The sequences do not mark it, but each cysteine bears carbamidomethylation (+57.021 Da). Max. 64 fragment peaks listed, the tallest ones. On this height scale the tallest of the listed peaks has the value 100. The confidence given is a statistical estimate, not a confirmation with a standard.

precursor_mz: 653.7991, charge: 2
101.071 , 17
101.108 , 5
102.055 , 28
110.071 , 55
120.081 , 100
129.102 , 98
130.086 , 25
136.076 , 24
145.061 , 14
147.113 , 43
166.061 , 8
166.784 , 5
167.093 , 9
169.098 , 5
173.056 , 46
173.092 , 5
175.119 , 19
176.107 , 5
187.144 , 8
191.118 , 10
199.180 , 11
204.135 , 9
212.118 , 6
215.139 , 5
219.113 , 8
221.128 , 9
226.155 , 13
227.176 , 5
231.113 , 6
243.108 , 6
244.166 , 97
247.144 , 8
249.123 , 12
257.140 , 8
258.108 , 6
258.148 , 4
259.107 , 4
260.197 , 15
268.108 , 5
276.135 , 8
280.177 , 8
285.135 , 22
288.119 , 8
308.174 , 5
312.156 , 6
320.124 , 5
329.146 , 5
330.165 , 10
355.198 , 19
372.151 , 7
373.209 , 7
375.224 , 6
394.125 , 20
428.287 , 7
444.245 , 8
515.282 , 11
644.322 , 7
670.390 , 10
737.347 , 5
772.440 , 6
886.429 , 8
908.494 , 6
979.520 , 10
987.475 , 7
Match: [+43.0058]-EFTNQEAAEPK, near certain
Modified residues: carbamylation on the N-terminus
Bond coverage: 9 of 10
Protein: Leucine-rich repeat flightless-interacting protein 1 (LRRFIP1, Q32MZ4)
Protein's organism: Homo sapiens
Measured neutral mass: 1305.584 Da
Residues the ladder does not order: N4-Q5
Annotation: 120.081: imm(F) | 129.102: y1-H2O | 244.166: y2 | 173.056: b1 | 147.113: y1 | 102.055: imm(E) | 130.086: y1-NH3 | 355.198: y3-H2O | 101.071: imm(Q) | 145.061: a1 | 226.155: y2-H2O | 249.123: internal FT | 515.282: y5 | 221.128: internal FT-CO | 444.245: y4 | 886.429: y8 | 373.209: y3 | 987.475: y9 | 372.151: internal NQE | 644.322: y6 | 258.108: internal QE | 231.113: internal FT-H2O | 243.108: internal NQ | 329.146: internal QEA | 101.108: imm(K) | 320.124: b2 | 258.148: y5++

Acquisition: The origin of the sample is Homo sapiens. The peptides result from digestion with trypsin. Fragmentation: HCD.